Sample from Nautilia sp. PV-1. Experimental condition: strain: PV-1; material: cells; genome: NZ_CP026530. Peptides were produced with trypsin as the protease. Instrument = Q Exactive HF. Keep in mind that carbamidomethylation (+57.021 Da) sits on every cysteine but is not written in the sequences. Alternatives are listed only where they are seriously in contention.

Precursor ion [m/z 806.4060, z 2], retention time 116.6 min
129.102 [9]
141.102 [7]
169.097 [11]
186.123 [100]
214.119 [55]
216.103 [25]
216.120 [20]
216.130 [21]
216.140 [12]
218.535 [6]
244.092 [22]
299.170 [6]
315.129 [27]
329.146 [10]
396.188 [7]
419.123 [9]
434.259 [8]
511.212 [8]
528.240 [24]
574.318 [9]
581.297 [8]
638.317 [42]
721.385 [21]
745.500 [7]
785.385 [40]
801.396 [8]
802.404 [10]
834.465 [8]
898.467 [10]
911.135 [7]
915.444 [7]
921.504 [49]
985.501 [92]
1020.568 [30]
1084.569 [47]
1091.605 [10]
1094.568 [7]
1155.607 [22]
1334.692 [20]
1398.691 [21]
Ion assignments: 129.102 -> y(1)-H2O | 186.123 -> a(2) | 214.119 -> b(2) | 244.092 -> DQ internal | 299.170 -> QAV internal | 315.129 -> DQA internal | 329.146 -> b(3) | 434.259 -> y(4) | 511.212 -> b(5)-NH3 | 528.240 -> b(5) | 574.318 -> y(6)-CH4SO | 581.297 -> y(5) | 638.317 -> y(6) | 721.385 -> y(7)-CH4SO | 785.385 -> y(7) | 834.465 -> y(8)-CH4SO | 898.467 -> y(8) | 921.504 -> y(9)-CH4SO | 985.501 -> y(9) | 1020.568 -> y(10)-CH4SO | 1084.569 -> y(10) | 1091.605 -> y(11)-CH4SO | 1155.607 -> y(11) | 1334.692 -> y(13)-CH4SO | 1398.691 -> y(13)
Likeliest peptide: NVDQAVSLFGM(ox)STVK
Confidence: 99%
Other contenders: none
Calculated monoisotopic mass: 1610.7974 Da; Backbone bonds with an ion: 10 of 14; From protein: HDOD domain-containing protein (NAMH_1260, B9L5L5); Location: 67-81; Measured neutral mass: 1610.797 Da